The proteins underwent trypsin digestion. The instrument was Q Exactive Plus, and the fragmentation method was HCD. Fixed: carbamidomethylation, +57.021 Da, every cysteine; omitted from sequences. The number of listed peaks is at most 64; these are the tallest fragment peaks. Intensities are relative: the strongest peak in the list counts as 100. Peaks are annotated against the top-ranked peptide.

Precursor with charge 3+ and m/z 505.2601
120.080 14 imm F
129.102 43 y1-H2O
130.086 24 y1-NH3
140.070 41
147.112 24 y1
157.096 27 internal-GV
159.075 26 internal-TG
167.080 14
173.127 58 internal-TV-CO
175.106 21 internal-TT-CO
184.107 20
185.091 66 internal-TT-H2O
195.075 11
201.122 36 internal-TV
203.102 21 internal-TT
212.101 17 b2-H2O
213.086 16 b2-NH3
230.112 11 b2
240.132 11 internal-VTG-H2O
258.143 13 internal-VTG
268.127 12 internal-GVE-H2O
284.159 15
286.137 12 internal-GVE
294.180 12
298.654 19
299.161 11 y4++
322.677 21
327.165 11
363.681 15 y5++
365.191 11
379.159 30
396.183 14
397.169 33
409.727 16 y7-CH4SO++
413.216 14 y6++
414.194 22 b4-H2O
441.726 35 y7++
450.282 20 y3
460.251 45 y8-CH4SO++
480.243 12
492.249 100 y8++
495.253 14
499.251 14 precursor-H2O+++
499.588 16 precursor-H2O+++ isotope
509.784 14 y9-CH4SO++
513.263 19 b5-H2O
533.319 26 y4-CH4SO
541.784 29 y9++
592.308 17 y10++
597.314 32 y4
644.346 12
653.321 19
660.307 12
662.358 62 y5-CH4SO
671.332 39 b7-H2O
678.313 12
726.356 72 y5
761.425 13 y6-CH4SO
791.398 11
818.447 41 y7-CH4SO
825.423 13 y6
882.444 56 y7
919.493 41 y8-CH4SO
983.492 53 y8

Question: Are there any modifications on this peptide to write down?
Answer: Yes. To report: oxidation on M10.

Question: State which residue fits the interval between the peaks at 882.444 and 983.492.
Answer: Spacing 101.048 -> threonine (T), residue mass 101.048.

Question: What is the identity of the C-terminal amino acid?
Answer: Lysine [K].

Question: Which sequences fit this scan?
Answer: QTTTVTGVEM(+15.99)FRK
Assignment confidence: 99%

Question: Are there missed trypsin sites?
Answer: Cleavage was missed after R12, for a total of 1.

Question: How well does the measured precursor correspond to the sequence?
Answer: m/z calculated: 505.2608. Resulting error: -1.4 ppm.